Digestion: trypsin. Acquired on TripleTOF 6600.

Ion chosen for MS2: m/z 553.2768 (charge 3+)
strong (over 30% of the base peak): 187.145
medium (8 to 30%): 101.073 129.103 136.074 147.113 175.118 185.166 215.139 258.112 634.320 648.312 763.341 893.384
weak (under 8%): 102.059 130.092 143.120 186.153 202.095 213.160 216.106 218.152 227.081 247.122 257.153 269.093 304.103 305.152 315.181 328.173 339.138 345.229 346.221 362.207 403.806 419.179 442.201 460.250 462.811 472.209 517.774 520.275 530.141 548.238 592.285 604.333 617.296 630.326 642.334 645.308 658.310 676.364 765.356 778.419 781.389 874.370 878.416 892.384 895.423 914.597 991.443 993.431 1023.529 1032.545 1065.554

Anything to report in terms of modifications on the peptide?
The answer is no.

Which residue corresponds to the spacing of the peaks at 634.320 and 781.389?
The residue mass of phenylalanine (F) is 147.068, which matches the gap of 147.069.

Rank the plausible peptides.
TLAGEYKNFNTNSAK
Estimated probability: 0.99

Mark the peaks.
- 129.103: y1-18
- 136.074: immonium Y
- 147.113: y1
- 187.145: a2
- 215.139: b2
- 218.152: y2
- 520.275: y5
- 617.296: b6-18
- 634.320: y6
- 658.310: y11^2
- 781.389: y7
- 878.416: y8-17
- 895.423: y8
- 1023.529: y9
Another precursor seems to contribute: LVEDGMDVAR/2 at m/z 552.77, with y1 175.118, b2 213.160, y4 460.250, y6 648.312, y7 763.341, y8 892.384